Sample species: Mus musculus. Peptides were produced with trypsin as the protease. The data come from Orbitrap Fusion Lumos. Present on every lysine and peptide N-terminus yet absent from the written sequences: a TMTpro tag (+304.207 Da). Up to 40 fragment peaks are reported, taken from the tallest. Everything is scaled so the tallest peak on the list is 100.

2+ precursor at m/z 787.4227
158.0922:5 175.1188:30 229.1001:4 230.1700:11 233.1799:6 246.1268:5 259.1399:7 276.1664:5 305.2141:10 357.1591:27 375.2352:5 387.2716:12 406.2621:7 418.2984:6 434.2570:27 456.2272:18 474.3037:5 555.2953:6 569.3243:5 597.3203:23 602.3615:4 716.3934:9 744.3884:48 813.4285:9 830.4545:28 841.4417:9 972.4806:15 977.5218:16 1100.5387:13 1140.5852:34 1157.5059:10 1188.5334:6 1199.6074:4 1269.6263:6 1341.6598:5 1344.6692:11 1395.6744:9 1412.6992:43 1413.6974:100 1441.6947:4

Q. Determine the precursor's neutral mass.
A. M = (m/z − 1.00728) × 2 = 1572.831 Da.

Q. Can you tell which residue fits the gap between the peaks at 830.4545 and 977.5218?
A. Here the gap is 147.0673, a match for phenylalanine (F) with its residue mass of 147.0684.

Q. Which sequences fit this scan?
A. EYFPMQVVTR (0.99)

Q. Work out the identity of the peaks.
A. 158.09 y1-NH3 | 175.12 y1 | 229.10 int. PM | 259.14 y2-NH3 | 276.17 y2 | 305.21 cleaved tag | 357.16 int. PMQ | 375.24 y3 | 406.26 a1 | 434.26 b1 | 456.23 int. PMQV | 474.30 y4 | 555.30 int. PMQVV | 569.32 a2 | 597.32 b2 | 602.36 y5 | 716.39 a3 | 744.39 b3 | 813.43 y7-NH3 | 830.45 y7 | 841.44 b4 | 972.48 b5 | 977.52 y8 | 1100.54 b6 | 1140.59 y9 | 1199.61 b7

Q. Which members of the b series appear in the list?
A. b1, b2, b3, b4, b5, b6 and b7.

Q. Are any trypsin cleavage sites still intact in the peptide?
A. No missed sites.

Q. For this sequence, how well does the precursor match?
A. The m/z should be 787.4220 in theory, so the error is +0.9 ppm.